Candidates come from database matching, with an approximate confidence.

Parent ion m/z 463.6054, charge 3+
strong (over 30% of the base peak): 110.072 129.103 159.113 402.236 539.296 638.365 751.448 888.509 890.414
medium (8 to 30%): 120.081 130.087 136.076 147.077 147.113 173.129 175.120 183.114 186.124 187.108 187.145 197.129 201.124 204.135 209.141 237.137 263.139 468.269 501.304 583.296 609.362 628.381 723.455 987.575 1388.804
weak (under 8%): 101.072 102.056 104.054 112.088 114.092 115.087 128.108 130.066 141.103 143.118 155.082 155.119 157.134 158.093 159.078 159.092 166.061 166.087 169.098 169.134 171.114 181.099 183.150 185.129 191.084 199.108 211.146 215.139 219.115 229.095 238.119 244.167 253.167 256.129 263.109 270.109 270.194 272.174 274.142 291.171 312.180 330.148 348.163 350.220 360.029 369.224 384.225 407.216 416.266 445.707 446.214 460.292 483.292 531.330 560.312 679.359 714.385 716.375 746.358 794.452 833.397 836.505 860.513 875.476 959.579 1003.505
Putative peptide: LRPGDVIHVPTGK (99%)
PTMs: none | Elemental formula: C62H105N19O17 | Monoisotopic mass: 1387.7936 Da | Mass error: +0.6 ppm | Backbone bonds with an ion: 8 of 12 | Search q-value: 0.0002 | From protein: Ski2-like helicase (SRIMR7_33485, A0ABY3ZA98) | Position in protein: 581-593 | Taxon: Streptomyces rimosus | Observed mass: 1387.794 Da | Order not shown by the fragments: L1-R2, P3-D5, P10-T11
Annotation: y1 at 147.11, y2 at 204.14, y4 at 402.24, y5 at 501.30, y11++ at 560.31, b2 at 270.19, b5 at 539.30, b6 at 638.37, b7 at 751.45, b8 at 888.51, b9 at 987.58, y1-H2O at 129.10, y1-NH3 at 130.09, y2-H2O at 186.12, y2-NH3 at 187.11, y4-H2O at 384.23, y5-H2O at 483.29, b2-NH3 at 253.17, b3-NH3 at 350.22, b3-H2O++ at 175.12, a7 at 723.46, a8 at 860.51, a9 at 959.58, precursor at 1388.80, PG internal at 155.08, TG internal at 159.08, VP-CO internal at 169.13, PT-CO internal at 171.11, PT-H2O internal at 181.10, VP internal at 197.13, PT internal at 199.11, HV-CO internal at 209.14, HV internal at 237.14, PTG-H2O internal at 238.12, PTG internal at 256.13, PGD internal at 270.11, imm(H) at 110.07, imm(R-NH3) at 112.09

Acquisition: Organism: Streptomyces rimosus subsp. rimosus. Experimental condition: material: cells. enzyme=trypsin. These spectra were measured on Q Exactive HF. Fragment m/z values are singly charged equivalents where a charge could be assigned, and as recorded otherwise.